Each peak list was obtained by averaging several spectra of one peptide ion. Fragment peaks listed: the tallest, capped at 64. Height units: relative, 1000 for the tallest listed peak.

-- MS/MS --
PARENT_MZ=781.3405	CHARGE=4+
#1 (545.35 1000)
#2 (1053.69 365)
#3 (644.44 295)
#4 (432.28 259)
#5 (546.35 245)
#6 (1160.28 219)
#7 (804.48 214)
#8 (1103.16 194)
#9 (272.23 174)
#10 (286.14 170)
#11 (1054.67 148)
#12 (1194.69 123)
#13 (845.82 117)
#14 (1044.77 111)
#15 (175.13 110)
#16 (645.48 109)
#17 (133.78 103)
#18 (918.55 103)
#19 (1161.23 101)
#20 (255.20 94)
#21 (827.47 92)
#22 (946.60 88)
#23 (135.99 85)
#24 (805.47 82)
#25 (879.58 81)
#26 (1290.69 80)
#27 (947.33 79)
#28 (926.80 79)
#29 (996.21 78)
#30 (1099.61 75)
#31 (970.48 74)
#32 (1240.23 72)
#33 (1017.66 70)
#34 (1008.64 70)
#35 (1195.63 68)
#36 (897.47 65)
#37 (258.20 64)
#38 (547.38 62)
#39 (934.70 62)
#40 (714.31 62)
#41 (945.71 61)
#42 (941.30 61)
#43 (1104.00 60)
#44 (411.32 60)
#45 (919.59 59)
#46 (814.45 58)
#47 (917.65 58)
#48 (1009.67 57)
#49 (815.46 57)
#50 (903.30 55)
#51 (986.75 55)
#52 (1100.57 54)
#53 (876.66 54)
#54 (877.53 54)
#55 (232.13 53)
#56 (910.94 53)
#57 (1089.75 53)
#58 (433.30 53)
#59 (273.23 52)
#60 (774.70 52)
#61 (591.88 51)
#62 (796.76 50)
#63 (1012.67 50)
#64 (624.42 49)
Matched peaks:
m/z 175.13: y1 +R
m/z 272.23: y2 +P
m/z 432.28: y3 +C[+57.0215]
m/z 545.35: y4 +L
m/z 644.44: y5 +V
m/z 804.48: y6 +C[+57.0215]
m/z 918.55: y7 +N
m/z 1017.66: y8 +V
m/z 1290.69: y11 +GTD
m/z 1012.67: y17^2+
m/z 845.82: y21^3+
m/z 946.60: y24^3+ +MAT
m/z 286.14: b3 +DGL
m/z 970.48: b9
m/z 1099.61: b10 +E
m/z 996.21: b18^2+
m/z 1053.69: b19^2+ +D
m/z 1103.16: b20^2+ +V
m/z 1160.28: b21^2+ +N
m/z 1240.23: b22^2+ +C[+57.0215]
m/z 255.20: y2-17
m/z 1044.77: b19-18^2+
m/z 258.20: a3
m/z 433.30: y3 M+1
m/z 546.35: y4 M+1
m/z 645.48: y5 M+1
m/z 805.47: y6 M+1
m/z 919.59: y7 M+1
m/z 1100.57: b10 M+1
Candidate peptides:
1) DGLMATHDEETANYFHGTDVNC[+57.0215]VLC[+57.0215]PR 99%
Elemental formula: C130H196N38O46S3; Bond coverage: 14 of 26; Residues the ladder does not order: D1-L3, M4-T6, H7-E9, T11-H16, G17-T18

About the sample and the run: The origin of the sample is Zea mays. Precursor fragmentation: HCD. Fragment tolerance: 0.5 m/z.